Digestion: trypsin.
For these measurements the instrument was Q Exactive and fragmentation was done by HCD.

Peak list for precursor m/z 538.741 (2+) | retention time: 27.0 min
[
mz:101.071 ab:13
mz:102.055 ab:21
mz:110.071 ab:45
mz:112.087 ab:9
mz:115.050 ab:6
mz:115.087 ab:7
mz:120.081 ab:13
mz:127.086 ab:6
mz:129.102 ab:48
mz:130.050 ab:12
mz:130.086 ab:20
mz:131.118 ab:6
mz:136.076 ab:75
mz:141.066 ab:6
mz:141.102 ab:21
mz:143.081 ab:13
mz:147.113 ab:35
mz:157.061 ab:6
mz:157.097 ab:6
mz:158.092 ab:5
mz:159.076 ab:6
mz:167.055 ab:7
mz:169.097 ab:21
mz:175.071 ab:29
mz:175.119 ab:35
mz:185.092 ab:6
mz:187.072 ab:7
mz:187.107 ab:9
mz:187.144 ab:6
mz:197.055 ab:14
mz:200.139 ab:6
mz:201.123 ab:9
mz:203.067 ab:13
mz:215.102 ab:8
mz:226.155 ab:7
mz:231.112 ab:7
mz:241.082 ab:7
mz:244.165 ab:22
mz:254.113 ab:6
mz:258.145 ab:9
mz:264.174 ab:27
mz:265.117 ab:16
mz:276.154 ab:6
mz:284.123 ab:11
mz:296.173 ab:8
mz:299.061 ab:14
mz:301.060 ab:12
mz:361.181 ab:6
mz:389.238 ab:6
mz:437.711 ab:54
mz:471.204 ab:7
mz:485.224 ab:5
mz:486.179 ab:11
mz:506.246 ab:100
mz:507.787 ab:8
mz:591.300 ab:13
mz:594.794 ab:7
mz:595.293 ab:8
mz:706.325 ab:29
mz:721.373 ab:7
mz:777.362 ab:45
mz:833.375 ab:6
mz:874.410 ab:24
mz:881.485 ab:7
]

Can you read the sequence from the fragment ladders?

Charge 2+ and m/z 538.741 put the neutral mass of the precursor at 1075.467 Da.

From the C-terminus, the y series, with water plus one proton (19.018) as its origin:
y1 147.113: +128.095 = K
y2 276.154: +129.041 = E
y3 389.238: +113.084 = L/I
y5 591.300: +202.062 = perhaps A + M, or C + V, or D + S (order unknown)
y6 706.325: +115.025 = tentatively D
y7 777.362: +71.037 = A
y8 874.410: +97.048 = P
From the last y ion to the intact peptide (MH+): 202.06 = perhaps A + M, or C + V, or D + S (order unknown)

The b series goes from the N-terminus, and its starting value is a proton (1.007):
b2 203.067: +202.060 = perhaps A + M, or C + V, or D + S (order unknown)
b(n) 486.179: +283.112 = a gap (residues unknown)

Reading, N- to C-terminus: {202.060}PA{115.025}{202.062}LEK (unresolved stretches are given as masses). Each L may be isoleucine.

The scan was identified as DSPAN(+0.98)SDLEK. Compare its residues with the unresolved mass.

The gap of 202.060 is DS, calculated 202.059.
The gap of 115.025 is N(+0.98), calculated 115.027.
The gap of 202.062 is SD, calculated 202.059.
Total: 1075.467 Da calculated, 1075.467 Da from the precursor.

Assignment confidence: secure
Identified fragments: 102.055 = immonium E | 129.102 = y1-18 | 130.086 = y1-17 | 147.113 = y1 | 175.071 = a2 | 203.067 = b2 | 258.145 = y2-18 | 276.154 = y2 | 284.123 = int. PAN(+0.98) | 389.238 = y3 | 437.711 = y8(2+) | 486.179 = b5 | 591.300 = y5 | 706.325 = y6 | 777.362 = y7 | 874.410 = y8